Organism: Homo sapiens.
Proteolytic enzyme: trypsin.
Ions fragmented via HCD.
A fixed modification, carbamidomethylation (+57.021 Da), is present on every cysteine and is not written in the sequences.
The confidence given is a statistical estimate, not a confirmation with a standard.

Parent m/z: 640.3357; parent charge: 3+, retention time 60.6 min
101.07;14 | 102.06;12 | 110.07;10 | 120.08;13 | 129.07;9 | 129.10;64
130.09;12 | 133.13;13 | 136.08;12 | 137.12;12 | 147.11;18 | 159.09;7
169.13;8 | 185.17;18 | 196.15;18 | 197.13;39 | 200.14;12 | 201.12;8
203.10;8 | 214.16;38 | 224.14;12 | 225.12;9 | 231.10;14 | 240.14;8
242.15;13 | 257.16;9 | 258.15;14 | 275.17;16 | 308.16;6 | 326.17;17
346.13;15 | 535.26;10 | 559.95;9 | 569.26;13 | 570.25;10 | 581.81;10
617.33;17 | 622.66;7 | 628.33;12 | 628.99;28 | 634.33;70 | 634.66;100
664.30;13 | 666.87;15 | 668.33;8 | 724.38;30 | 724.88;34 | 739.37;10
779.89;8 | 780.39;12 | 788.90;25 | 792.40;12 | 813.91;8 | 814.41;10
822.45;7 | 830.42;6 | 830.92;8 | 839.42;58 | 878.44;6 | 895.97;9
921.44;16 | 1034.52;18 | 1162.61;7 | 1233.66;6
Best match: QLTEDVAKLEKEMEQK
Probability: 99%
Mods: none
Formula: C81H139N21O30S
Intensity explained: 78%
Neutral mass: 1917.985 Da
Ion assignments:
101.07;14 "a1" | 102.06;12 "immonium E" | 110.07;10 "n/a" | 120.08;13 "n/a" | 129.07;9 "n/a" | 129.10;64 "y1-H2O"
130.09;12 "y1-NH3" | 133.13;13 "n/a" | 136.08;12 "n/a" | 137.12;12 "n/a" | 147.11;18 "y1" | 159.09;7 "n/a"
169.13;8 "n/a" | 185.17;18 "n/a" | 196.15;18 "n/a" | 197.13;39 "n/a" | 200.14;12 "int. AK" | 201.12;8 "n/a"
203.10;8 "int. TE-CO" | 214.16;38 "a2" | 224.14;12 "b2-H2O" | 225.12;9 "b2-NH3" | 231.10;14 "int. TE" | 240.14;8 "n/a"
242.15;13 "b2" | 257.16;9 "y2-H2O" | 258.15;14 "y2-NH3" | 275.17;16 "y2" | 308.16;6 "n/a" | 326.17;17 "b3-NH3"
346.13;15 "int. TED" | 535.26;10 "y4" | 559.95;9 "y14+++" | 569.26;13 "b5-H2O" | 570.25;10 "b5-NH3" | 581.81;10 "y9++"
617.33;17 "y10++" | 622.66;7 "n/a" | 628.33;12 "n/a" | 628.99;28 "n/a" | 634.33;70 "precursor-H2O+++" | 634.66;100 "precursor-NH3+++"
664.30;13 "y5" | 666.87;15 "y11++" | 668.33;8 "b6-H2O" | 724.38;30 "y12++" | 724.88;34 "y12++ 13C" | 739.37;10 "b7-H2O"
779.89;8 "y13-H2O++" | 780.39;12 "y13-NH3++" | 788.90;25 "y13++" | 792.40;12 "y6" | 813.91;8 "b14-H2O++" | 814.41;10 "b14-NH3++"
822.45;7 "n/a" | 830.42;6 "y14-H2O++" | 830.92;8 "y14-NH3++" | 839.42;58 "y14++" | 878.44;6 "b15-NH3++" | 895.97;9 "y15++"
921.44;16 "y7" | 1034.52;18 "y8" | 1162.61;7 "y9" | 1233.66;6 "y10"